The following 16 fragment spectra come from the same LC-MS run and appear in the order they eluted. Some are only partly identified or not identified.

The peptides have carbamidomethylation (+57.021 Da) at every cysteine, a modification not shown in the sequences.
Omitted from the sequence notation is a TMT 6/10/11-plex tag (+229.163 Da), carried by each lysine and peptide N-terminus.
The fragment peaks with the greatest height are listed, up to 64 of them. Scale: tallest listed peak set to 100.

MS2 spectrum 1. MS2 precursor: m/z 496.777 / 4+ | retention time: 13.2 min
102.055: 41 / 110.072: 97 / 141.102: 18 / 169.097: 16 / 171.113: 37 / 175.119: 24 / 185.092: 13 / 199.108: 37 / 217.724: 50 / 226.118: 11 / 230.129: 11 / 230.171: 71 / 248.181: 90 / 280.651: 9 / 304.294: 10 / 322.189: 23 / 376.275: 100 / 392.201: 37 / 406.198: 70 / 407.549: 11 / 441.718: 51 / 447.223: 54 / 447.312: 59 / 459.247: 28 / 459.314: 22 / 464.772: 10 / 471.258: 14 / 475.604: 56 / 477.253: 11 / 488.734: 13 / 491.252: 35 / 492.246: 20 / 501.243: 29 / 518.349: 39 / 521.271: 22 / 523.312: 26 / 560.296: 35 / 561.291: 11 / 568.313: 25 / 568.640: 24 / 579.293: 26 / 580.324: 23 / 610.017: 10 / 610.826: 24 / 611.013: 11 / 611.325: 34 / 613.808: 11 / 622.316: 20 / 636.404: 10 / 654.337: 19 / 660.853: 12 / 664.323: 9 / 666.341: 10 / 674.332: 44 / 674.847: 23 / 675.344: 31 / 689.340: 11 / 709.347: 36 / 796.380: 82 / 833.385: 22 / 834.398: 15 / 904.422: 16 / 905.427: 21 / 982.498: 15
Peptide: NHGQRPATEQLM(ox)K
Est. probability: 40%
Lower-ranked matches: none in contention
Annotation:
| m/z | ion |
|---|---|
| 376.275 | y1 |
| 523.312 | y2 |
| 636.404 | y3 |
| 666.341 | b4 |
| 610.826 | b9 2+ |
| 407.549 | b9 3+ |
| 674.847 | b10 2+ |
| 459.314 | y2-CH4SO |
| 521.271 | b3-NH3 |
| 102.055 | immonium E |
| 110.072 | immonium H |
| 230.171 | tag ion |
| 611.325 | b9 2+ 13C |
| 675.344 | b10 2+ 13C |
Likely interfering peptide: NESGGHAVPAGSETHFR (4+, m/z 496.25): y1 175.119, y2 322.189, y3 459.247, y4 560.296, b5 674.332, y5 689.340, y7 833.385, y8 904.422

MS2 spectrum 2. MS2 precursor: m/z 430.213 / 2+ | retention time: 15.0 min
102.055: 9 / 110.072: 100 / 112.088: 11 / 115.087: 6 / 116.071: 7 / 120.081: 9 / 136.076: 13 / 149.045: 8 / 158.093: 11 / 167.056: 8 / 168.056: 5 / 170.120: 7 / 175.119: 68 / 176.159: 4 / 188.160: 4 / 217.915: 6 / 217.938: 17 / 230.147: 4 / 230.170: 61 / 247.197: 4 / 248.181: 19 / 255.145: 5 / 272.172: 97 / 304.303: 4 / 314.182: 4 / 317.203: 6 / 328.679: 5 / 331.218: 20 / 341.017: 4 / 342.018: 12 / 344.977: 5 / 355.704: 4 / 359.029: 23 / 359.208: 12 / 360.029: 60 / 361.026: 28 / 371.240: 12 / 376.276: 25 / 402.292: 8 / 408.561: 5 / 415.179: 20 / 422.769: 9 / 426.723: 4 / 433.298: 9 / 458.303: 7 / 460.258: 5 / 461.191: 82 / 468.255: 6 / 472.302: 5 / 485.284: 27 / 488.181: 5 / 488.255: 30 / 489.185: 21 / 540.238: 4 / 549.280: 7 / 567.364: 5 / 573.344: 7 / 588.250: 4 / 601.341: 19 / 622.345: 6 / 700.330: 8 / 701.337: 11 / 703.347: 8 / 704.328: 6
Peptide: none found

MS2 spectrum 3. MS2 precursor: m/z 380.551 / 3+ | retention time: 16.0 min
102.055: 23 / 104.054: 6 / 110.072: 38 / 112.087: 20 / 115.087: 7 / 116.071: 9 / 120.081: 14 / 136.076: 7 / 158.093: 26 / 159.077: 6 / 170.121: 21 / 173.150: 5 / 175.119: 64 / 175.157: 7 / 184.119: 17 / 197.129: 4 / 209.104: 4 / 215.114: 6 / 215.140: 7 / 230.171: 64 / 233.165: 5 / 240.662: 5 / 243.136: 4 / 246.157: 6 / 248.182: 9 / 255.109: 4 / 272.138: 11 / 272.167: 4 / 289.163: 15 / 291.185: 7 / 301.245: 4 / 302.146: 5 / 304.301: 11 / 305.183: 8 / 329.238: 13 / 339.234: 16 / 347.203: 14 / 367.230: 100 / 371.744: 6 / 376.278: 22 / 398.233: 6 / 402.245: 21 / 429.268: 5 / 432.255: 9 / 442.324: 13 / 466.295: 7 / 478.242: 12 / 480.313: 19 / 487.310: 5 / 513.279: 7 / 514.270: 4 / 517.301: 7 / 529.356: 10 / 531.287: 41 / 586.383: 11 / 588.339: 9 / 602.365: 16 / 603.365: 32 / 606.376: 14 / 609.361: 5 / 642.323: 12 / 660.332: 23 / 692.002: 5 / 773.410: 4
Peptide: HLEELNR
Est. probability: 50%
Lower-ranked matches: HIEEGLGR, probability 40%
Another sequence also explains some of the peaks.
Annotation (first sequence):
| m/z | ion |
|---|---|
| 175.119 | y1 |
| 289.163 | y2 |
| 402.245 | y3 |
| 531.287 | y4 |
| 660.332 | y5 |
| 773.410 | y6 |
| 367.230 | b1 |
| 184.119 | b1 2+ |
| 480.313 | b2 |
| 240.662 | b2 2+ |
| 609.361 | b3 |
| 305.183 | b3 2+ |
| 158.093 | y1-NH3 |
| 272.138 | y2-NH3 |
| 513.279 | y4-H2O |
| 514.270 | y4-NH3 |
| 642.323 | y5-H2O |
| 339.234 | a1 |
| 215.140 | int LE-CO |
| 243.136 | int LE |
| 102.055 | immonium E |
| 110.072 | immonium H |
| 112.087 | immonium R-NH3 |
| 230.171 | tag ion |

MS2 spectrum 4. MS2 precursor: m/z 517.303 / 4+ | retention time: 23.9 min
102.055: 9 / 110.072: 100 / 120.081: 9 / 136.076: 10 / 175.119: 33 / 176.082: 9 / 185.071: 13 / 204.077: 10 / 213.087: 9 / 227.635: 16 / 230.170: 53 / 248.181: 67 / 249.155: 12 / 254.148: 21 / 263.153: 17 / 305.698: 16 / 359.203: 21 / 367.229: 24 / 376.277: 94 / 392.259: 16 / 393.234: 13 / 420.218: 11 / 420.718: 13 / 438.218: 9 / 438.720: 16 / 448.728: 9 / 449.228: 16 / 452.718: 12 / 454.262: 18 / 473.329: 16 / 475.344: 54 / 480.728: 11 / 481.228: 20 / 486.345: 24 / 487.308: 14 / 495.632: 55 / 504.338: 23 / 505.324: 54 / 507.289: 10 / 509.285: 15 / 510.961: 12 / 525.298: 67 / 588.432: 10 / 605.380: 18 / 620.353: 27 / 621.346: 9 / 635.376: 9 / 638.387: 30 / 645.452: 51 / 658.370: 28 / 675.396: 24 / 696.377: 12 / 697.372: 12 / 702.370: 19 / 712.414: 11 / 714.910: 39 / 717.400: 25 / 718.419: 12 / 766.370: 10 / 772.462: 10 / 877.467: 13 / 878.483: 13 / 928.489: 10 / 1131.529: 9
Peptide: unidentified

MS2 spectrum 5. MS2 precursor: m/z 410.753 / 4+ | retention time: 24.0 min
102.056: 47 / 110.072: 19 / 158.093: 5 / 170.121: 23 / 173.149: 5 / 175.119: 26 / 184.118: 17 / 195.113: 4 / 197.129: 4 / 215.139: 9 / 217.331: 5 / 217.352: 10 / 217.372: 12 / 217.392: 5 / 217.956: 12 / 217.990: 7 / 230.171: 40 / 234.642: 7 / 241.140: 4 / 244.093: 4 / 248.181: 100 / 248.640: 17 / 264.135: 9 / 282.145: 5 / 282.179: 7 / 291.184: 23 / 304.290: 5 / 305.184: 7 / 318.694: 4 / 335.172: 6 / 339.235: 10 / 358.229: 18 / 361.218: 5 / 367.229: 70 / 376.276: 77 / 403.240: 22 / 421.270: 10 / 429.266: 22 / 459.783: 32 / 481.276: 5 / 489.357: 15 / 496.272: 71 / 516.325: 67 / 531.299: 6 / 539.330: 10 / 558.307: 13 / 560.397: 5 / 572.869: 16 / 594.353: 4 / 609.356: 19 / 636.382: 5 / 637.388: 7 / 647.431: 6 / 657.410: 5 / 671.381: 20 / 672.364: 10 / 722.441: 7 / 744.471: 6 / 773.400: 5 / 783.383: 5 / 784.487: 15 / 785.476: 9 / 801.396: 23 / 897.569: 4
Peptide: not identified

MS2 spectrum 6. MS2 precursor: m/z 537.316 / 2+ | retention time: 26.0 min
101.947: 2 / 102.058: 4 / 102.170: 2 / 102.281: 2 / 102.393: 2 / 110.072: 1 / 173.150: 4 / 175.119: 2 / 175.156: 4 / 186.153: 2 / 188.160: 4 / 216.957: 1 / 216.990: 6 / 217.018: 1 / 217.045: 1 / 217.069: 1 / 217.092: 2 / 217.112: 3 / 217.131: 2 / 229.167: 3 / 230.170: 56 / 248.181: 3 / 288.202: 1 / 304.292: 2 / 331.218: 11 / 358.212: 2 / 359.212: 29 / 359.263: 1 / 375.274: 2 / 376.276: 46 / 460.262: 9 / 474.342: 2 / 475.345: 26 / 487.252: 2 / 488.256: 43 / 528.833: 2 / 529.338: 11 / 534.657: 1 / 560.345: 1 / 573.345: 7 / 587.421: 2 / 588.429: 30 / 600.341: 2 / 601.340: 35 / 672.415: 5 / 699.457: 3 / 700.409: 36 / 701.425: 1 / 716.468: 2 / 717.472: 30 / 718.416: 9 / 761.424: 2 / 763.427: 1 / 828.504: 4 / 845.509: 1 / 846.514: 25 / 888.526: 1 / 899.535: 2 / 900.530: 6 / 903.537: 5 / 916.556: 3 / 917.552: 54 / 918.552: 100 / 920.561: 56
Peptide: unknown

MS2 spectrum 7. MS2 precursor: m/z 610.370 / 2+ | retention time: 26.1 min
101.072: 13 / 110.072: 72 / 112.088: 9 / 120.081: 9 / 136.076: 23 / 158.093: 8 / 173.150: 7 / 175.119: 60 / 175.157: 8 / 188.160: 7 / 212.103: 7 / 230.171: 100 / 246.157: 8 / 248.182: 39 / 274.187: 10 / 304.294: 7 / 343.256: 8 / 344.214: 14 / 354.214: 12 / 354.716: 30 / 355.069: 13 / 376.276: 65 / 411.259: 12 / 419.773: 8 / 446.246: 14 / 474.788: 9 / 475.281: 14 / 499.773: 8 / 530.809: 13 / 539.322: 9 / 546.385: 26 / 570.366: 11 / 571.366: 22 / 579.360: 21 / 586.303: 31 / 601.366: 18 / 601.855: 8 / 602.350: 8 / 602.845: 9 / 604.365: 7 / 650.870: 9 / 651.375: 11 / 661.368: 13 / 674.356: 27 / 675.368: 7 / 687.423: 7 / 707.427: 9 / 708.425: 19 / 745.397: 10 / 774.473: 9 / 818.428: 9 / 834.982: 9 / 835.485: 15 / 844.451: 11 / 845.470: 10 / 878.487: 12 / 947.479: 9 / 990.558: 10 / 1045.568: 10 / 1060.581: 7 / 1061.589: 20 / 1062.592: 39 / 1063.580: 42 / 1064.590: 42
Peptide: none found

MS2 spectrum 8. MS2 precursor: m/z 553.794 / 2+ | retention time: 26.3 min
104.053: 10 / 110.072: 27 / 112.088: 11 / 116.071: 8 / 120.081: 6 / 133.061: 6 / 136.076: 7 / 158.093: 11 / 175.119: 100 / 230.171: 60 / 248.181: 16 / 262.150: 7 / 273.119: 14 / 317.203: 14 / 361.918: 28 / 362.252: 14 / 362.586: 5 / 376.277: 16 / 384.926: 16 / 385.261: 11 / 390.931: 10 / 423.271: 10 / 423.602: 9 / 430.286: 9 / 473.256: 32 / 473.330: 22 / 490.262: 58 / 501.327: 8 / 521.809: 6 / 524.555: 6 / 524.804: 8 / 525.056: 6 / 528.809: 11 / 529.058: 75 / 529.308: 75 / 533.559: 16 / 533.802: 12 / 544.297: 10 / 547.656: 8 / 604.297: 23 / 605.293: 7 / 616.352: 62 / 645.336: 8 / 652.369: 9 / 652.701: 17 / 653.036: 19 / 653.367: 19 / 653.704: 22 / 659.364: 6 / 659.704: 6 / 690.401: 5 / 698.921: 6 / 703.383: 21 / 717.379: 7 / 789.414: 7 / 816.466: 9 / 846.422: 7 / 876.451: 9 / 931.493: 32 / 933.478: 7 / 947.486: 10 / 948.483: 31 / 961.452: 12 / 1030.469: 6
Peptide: not identified

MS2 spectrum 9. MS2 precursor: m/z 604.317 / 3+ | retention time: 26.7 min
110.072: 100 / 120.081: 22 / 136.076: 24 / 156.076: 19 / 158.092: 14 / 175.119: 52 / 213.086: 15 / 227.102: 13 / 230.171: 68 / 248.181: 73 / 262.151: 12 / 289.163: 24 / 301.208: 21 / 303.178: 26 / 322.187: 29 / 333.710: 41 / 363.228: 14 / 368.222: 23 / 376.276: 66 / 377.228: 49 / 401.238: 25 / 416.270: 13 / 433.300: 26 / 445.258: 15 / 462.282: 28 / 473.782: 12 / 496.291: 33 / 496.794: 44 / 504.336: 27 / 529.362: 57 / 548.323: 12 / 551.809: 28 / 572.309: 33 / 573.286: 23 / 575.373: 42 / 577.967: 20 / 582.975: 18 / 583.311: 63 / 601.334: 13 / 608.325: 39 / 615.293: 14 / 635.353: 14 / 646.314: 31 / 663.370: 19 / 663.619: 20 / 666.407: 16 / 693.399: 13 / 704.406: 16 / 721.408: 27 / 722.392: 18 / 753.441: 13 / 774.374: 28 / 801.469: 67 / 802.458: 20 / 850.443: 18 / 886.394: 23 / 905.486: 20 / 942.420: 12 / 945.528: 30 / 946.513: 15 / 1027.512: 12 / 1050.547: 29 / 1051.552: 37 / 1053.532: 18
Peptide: unassigned

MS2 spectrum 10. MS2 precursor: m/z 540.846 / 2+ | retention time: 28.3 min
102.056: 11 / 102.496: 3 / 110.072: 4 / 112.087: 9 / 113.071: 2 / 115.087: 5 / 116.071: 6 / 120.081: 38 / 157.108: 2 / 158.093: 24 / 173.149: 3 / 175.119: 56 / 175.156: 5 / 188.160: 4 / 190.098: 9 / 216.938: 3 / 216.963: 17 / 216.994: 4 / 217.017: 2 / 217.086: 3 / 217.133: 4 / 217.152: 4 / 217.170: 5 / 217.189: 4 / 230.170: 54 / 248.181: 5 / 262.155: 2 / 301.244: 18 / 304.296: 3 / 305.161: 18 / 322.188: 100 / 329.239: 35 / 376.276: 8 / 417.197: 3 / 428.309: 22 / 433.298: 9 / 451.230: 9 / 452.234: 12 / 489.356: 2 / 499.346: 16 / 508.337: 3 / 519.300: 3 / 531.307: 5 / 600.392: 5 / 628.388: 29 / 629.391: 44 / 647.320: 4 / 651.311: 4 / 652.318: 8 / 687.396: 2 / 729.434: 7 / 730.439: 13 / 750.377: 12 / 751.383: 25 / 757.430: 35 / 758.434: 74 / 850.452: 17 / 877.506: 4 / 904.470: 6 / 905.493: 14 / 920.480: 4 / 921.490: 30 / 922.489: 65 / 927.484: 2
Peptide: unassigned
Some peaks fit a peptide that may have been co-isolated: VVAEEFR (2+, m/z 539.81): y1 175.119, y2 322.188, b2 428.309, y3 451.230, b3 499.346, b4 628.388, y5 651.311, y6 750.377, b5 757.430

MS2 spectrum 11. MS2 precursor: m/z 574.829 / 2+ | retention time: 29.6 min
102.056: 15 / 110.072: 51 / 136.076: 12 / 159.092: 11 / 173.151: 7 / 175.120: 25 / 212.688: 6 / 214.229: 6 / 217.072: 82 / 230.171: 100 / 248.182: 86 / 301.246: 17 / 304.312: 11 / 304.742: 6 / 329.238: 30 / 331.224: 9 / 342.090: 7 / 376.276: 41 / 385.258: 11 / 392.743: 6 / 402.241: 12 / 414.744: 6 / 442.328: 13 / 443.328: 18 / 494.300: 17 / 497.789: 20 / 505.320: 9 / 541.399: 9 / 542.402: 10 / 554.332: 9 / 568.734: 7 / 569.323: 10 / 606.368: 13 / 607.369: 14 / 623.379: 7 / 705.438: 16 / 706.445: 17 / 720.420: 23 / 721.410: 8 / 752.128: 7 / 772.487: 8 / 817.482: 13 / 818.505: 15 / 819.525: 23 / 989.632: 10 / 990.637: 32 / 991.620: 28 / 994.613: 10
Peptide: unassigned

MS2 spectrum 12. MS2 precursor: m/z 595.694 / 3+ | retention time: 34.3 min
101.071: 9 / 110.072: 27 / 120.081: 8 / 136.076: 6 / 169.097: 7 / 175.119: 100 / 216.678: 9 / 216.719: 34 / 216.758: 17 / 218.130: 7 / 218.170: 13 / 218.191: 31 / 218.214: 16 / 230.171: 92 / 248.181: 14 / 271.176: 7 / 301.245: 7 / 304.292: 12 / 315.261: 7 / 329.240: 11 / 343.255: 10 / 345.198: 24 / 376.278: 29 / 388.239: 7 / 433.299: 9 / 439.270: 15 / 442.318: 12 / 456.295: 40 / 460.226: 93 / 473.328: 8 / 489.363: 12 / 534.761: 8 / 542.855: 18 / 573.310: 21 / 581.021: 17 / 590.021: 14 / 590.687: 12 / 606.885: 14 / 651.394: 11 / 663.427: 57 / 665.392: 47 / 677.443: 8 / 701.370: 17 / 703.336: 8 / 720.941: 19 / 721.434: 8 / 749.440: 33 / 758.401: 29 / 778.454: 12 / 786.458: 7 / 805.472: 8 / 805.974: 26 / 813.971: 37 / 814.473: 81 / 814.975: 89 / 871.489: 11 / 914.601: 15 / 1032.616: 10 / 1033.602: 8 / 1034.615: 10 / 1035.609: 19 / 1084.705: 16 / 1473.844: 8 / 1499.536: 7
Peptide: DDQLALTPIGRK
Est. probability: 20%
Lower-ranked matches: DDLQALTPIGRK, probability 5%
The peaks leave doubt about the order of one residue pair.
Annotation (first sequence):
| m/z | ion |
|---|---|
| 376.278 | y1 |
| 1084.705 | y8 |
| 542.855 | y8 2+ |
| 663.427 | y10 2+ |
| 720.941 | y11 2+ |
| 345.198 | b1 |
| 460.226 | b2 |
| 701.370 | b4 |
| 590.021 | precursor-NH3 3+ |
| 101.071 | immonium Q |
| 230.171 | tag ion |

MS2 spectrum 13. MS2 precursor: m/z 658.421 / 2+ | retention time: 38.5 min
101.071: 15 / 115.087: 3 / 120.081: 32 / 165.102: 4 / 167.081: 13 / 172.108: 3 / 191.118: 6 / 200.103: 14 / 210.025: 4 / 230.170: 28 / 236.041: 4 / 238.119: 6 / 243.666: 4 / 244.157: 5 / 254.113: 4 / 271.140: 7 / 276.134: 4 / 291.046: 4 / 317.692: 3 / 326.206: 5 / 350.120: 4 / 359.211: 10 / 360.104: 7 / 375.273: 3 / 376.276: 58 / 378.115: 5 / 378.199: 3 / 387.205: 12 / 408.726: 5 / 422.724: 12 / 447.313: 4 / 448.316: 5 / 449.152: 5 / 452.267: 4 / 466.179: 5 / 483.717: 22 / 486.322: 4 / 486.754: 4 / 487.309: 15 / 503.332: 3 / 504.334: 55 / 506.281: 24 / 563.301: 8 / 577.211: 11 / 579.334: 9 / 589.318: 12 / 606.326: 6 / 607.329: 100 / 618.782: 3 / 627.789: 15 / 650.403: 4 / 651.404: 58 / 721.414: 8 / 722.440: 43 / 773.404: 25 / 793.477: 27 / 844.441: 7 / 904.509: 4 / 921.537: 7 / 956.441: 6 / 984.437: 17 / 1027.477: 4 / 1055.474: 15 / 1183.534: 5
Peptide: no reliable match

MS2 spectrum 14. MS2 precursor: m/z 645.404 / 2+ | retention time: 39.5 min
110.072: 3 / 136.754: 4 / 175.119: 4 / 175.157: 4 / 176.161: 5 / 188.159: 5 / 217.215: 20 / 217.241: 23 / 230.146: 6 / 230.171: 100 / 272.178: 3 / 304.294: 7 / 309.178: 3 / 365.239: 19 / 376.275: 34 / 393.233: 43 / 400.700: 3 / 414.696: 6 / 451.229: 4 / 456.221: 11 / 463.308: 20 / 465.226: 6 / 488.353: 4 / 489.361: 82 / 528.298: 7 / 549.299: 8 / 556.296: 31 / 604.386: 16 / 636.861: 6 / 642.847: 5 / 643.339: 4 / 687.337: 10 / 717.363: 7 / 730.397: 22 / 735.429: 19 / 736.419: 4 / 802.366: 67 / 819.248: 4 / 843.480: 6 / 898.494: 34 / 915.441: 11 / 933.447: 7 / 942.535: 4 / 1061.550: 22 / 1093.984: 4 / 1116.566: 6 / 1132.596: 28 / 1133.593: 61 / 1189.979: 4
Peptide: unassigned

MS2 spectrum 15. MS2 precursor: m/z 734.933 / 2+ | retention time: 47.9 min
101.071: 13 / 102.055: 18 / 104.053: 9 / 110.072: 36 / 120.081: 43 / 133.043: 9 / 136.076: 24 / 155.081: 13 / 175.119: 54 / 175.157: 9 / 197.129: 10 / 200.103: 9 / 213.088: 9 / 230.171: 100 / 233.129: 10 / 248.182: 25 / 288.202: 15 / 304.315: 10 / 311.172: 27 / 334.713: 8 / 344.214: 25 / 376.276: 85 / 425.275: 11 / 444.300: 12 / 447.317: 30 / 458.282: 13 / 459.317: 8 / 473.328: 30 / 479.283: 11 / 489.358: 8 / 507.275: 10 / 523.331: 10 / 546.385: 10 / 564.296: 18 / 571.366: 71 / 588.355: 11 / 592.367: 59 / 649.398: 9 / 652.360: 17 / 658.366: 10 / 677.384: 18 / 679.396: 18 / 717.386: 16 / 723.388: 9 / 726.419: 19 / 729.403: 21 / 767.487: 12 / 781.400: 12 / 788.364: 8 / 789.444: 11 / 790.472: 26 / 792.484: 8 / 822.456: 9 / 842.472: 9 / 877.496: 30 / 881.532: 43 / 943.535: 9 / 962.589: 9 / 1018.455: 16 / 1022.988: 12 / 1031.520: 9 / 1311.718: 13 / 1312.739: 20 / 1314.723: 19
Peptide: no peptide assigned

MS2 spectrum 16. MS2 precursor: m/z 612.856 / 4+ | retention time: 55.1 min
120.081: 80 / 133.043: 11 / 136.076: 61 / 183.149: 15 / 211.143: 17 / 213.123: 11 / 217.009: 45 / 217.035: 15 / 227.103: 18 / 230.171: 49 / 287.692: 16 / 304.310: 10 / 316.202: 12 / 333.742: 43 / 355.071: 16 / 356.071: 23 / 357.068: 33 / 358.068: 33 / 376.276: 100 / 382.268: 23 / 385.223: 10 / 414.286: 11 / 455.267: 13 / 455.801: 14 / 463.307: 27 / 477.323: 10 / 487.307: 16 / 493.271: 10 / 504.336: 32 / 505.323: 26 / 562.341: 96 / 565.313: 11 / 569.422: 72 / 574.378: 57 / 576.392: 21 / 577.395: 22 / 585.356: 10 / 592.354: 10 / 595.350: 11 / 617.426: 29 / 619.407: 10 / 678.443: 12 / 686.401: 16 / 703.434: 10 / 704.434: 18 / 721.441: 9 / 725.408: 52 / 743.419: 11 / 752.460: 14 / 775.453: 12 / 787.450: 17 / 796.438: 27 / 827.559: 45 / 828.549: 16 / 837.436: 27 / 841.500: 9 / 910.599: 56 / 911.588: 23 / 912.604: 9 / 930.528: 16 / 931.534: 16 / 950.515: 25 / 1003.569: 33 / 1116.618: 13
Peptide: ALTGNTFSLVDCIPLLQK
Est. probability: 90%
Lower-ranked matches: none in contention
PTMs: only the fixed ones; Chemical formula: C105[13C]8H188N24[15N]2O31S; Backbone bonds with an ion: 7 of 17; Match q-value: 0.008
Annotation:
| m/z | ion |
|---|---|
| 376.276 | y1 |
| 504.336 | y2 |
| 617.426 | y3 |
| 827.559 | y5 |
| 414.286 | b2 |
| 686.401 | b5 |
| 787.450 | b6 |
| 487.307 | y2-NH3 |
| 930.528 | y14-NH3 2+ |
| 1116.618 | b9-H2O |
| 120.081 | immonium F |
| 133.043 | immonium C(cam) |
| 230.171 | tag ion |

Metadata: Taxon: Rattus norvegicus. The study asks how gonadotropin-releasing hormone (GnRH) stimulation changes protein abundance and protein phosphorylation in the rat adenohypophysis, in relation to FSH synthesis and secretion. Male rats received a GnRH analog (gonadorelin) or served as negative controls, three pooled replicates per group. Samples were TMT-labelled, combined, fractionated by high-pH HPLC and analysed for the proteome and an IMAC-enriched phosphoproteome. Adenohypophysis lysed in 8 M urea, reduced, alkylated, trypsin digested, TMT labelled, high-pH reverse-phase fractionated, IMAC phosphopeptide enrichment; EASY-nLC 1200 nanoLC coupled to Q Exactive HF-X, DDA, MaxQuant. Experimental condition: material: adenohypophysis; multiplexed conditions: negative control and GnRH (gonadorelin) treated. The peptides come from proteins digested with trypsin. The experiment used HCD for fragmentation.